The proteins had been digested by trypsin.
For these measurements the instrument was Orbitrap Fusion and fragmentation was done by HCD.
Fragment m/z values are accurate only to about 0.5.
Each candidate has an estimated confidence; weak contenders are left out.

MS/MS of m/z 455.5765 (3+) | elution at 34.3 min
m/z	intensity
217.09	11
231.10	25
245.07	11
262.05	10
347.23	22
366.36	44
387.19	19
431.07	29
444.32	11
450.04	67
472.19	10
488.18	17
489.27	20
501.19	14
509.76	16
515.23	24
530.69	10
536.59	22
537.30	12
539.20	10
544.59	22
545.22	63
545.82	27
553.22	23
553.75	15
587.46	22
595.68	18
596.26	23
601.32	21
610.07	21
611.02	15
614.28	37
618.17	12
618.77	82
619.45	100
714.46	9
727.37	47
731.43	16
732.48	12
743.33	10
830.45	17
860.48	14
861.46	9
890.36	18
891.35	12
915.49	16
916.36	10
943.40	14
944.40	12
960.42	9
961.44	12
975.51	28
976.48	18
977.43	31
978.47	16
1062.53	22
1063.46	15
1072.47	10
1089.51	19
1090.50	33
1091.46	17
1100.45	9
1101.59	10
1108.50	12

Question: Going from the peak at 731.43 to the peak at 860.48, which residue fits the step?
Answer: With a residue mass of 129.04, glutamate (E) matches the gap of 129.05.

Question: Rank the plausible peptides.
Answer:
#1 KFNDEIRDSLK - almost certain

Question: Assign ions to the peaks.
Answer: 618.77 [y10^2], 545.22 [y9^2], 366.36 [y6^2], 431.07 [y7^2], 975.51 [y8], 553.22 [b9^2], 347.23 [y3], 610.07 [b10^2 or y10-H2O^2], 1089.51 [y9], 976.48 [y8 isotope], 488.18 [y8^2 or b4-NH3], 509.76 [b8^2], 731.43 [y6], 860.48 [y7], 861.46 [y7 isotope]

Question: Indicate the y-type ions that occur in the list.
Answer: y3, y6, y7, y8, y9 and y10.

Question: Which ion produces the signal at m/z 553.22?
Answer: Identity of m/z 553.22: b9^2 - the first 9 residues (KFNDEIRDS), charge 2+.

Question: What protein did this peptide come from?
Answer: Peptidyl-prolyl cis-trans isomerase CYP18-1 (CYP18-1, Q9LPC7), residues 70 to 80 (shared; other genes: 1).